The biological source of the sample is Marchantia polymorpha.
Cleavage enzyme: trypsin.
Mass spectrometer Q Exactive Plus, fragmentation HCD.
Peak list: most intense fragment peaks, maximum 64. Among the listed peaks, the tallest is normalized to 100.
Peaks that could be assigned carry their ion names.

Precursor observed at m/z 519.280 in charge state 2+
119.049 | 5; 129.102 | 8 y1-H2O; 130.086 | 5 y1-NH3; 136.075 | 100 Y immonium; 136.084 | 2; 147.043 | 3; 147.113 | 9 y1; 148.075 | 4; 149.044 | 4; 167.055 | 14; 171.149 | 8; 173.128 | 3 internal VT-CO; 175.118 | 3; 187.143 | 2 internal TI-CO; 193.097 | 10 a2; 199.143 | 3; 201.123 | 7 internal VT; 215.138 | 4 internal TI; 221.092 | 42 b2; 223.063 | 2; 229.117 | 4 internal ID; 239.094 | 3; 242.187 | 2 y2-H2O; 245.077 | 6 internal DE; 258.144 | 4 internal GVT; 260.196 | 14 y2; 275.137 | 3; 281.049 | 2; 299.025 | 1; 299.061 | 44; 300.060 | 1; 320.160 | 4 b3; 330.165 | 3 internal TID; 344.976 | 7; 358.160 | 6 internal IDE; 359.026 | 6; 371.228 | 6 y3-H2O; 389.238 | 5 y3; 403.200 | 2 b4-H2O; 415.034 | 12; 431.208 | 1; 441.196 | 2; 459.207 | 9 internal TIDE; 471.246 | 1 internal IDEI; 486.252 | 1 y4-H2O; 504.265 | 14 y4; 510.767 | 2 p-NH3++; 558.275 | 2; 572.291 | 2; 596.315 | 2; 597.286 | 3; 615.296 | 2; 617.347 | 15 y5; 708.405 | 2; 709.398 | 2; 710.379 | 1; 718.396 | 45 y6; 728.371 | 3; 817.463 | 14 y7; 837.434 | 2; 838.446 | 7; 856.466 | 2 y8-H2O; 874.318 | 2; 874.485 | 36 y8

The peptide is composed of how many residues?
It has 9 residues.

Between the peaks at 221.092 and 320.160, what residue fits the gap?
The residue mass of valine (V) is 99.068, which matches the gap of 99.068.

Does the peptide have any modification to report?
The answer is no.

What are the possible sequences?
  YGVTIDEIK: 0.99

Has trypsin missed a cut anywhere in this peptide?
No site was missed.